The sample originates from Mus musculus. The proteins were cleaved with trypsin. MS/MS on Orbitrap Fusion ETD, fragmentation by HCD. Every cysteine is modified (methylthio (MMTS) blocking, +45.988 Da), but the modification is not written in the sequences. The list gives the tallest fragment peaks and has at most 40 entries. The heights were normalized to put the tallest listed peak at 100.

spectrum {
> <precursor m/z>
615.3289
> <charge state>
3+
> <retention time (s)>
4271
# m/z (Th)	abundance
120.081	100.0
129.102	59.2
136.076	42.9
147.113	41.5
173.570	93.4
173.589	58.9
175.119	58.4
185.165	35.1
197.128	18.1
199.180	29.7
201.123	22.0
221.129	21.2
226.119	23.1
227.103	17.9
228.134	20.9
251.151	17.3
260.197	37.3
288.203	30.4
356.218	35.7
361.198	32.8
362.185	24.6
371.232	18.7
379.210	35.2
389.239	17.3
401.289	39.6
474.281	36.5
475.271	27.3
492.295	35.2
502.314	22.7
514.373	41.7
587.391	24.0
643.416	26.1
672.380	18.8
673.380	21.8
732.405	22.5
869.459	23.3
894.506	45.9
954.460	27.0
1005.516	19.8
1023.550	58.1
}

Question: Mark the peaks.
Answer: [(175.119, "y(1)"), (197.128, "a(2)"), (288.203, "y(2)"), (356.218, "int ELI"), (362.185, "b(3)"), (401.289, "y(3)"), (475.271, "b(4)"), (514.373, "y(4)"), (643.416, "y(5)"), (673.380, "b(6)"), (894.506, "y(8)-NH3"), (1023.550, "y(9)-NH3")]

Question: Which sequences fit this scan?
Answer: (-17.03)-QLHIPTMENGPELILR, probability 0.99

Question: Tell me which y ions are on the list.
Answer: y1, y2, y3, y4 and y5.

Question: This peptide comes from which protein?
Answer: Branched-chain-amino-acid aminotransferase, mitochondrial (Bcat2, O35855), residues 357 to 372.

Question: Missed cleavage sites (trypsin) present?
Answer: None.